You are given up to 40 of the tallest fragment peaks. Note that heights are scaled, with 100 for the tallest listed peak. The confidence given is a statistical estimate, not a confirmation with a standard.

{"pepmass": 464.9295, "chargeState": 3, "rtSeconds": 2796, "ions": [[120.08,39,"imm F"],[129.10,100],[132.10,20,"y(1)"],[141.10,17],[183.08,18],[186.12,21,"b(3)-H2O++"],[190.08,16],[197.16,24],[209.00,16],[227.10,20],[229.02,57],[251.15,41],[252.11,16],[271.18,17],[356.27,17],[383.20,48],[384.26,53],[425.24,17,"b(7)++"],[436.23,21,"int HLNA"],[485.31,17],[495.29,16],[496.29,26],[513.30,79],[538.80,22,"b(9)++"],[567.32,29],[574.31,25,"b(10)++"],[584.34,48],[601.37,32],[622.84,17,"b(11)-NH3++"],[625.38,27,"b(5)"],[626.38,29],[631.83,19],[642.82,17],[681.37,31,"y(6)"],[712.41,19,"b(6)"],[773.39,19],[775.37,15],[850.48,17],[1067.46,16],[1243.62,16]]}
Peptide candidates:
1) KFIHVSHLNANI	0.99
Modifications: none
Error: -0.5 ppm
Explained intensity: 23%
Cleavages seen: 6 of 11
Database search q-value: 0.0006
From protein: NADH dehydrogenase [ubiquinone] 1 alpha subcomplex subunit 9, mitochondrial (NDUFA9, Q16795)
Protein's organism: Homo sapiens
Residues whose order the peaks leave open: K1-V5, L8-N9
Apparently also in the isolation window: KAALEAQNALHNI [z=3] - b(3) 271.18, b(5) 513.30, y(5) 567.32, b(6) 584.34

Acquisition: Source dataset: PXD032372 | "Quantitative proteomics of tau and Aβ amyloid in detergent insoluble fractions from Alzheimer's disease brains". Source organism: Homo sapiens. Recorded for this sample: material: frontal cortex; clinical group: Alzheimer's disease. Protein cleavage by Lys-N. Recorded with HCD fragmentation (instrument: Orbitrap Eclipse).